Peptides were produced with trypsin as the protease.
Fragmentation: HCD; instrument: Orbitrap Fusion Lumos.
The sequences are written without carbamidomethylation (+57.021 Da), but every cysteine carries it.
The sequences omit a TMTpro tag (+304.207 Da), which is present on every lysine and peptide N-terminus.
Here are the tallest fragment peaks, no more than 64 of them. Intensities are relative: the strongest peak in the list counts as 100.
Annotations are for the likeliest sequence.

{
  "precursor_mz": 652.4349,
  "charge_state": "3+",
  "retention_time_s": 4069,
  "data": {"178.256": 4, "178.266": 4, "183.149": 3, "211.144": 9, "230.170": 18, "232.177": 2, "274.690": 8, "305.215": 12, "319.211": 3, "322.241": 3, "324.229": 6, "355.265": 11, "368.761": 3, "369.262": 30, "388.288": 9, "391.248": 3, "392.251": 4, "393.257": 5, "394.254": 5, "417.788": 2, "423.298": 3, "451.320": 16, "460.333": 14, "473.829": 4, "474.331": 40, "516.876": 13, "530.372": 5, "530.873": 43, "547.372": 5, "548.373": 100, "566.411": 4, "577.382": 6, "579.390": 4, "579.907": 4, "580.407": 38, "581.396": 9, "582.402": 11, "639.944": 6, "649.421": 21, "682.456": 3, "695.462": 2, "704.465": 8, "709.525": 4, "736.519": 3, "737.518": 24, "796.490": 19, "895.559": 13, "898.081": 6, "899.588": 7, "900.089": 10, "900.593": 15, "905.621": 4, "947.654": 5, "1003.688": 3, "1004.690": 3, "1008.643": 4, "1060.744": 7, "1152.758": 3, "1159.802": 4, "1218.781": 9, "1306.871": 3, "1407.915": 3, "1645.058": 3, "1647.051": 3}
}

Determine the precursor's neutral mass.
That works out to 1954.283 Da: (m/z − 1.00728) × 3.

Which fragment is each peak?
451.320 [y1], 548.373 [y2], 274.690 [y2^2], 649.421 [y3], 796.490 [y4], 895.559 [y5], 1008.643 [y6], 1218.781 [y8], 737.518 [b1], 369.262 [b1^2], 417.788 [b2^2], 947.654 [b3], 474.331 [b3^2], 1060.744 [b4], 530.873 [b4^2], 1159.802 [b5], 580.407 [b5^2], 1306.871 [b6], 1407.915 [b7], 704.465 [b7^2], 695.462 [b7-H2O^2], 709.525 [a1], 183.149 [internal PL-CO], 211.144 [internal PL], 324.229 [internal PLI], 423.298 [internal PLIV], 305.215 [cleaved tag]

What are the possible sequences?
KPLIVFTPK - very strong

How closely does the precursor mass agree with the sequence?
The deviation from the calculated m/z of 652.4340 is +1.4 ppm.